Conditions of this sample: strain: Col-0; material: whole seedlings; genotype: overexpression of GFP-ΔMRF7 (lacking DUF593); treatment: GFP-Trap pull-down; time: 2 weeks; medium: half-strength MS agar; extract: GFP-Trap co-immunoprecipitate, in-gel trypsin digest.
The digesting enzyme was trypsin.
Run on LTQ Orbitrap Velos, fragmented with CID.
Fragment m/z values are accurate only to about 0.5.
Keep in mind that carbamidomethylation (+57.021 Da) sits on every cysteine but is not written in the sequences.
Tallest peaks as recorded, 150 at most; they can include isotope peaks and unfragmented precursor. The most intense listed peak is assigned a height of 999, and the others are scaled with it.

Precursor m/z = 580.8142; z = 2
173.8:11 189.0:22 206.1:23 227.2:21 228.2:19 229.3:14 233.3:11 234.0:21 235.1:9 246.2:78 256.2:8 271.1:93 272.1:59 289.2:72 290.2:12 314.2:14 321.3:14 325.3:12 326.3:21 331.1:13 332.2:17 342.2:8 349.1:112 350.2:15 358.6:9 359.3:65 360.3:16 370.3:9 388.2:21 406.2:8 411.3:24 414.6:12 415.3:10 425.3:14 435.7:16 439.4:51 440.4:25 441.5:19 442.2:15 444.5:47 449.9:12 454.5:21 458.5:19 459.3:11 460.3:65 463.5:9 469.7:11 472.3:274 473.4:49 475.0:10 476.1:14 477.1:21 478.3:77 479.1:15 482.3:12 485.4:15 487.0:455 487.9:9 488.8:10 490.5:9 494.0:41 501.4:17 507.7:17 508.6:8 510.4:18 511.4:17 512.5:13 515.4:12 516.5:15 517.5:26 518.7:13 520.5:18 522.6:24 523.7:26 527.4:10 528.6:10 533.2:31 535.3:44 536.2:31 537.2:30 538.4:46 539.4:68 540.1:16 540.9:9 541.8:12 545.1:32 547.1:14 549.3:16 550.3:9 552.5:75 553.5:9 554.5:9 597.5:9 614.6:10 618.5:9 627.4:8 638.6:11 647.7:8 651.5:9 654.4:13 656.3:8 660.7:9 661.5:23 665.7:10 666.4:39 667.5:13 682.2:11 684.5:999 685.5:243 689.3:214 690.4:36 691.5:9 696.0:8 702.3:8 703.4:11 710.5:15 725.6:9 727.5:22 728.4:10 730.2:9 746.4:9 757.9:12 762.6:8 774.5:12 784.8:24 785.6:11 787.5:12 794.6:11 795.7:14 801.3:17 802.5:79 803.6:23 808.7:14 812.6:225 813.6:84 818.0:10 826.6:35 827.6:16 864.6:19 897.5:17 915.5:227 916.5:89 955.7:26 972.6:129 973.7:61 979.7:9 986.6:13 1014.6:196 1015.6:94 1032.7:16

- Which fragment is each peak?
  y2 +VK: 246.2
y3 +L: 359.3
y4 +L: 472.3
y6 +PD: 684.5
y7 +K: 812.6
y8 +C: 972.6
y8++: 487.0
b2 +GM: 189.0
b3 +C: 349.1
b6 +KPD: 689.3
b7 +L: 802.5
b8 +L: 915.5
b9 +V: 1014.6
y4-H2O: 454.5
y6-H2O: 666.4
b4-NH3: 460.3
b3 isotope: 350.2
y3 isotope: 360.3
y4 isotope: 473.4
y6-H2O isotope: 667.5
y6 isotope: 685.5
b6 isotope: 690.4
b7 isotope: 803.6
y7 isotope: 813.6
b8 isotope: 916.5
y8 isotope: 973.7
b9 isotope: 1015.6

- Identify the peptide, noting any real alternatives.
  GMCKPDLLVK (prob. 99%)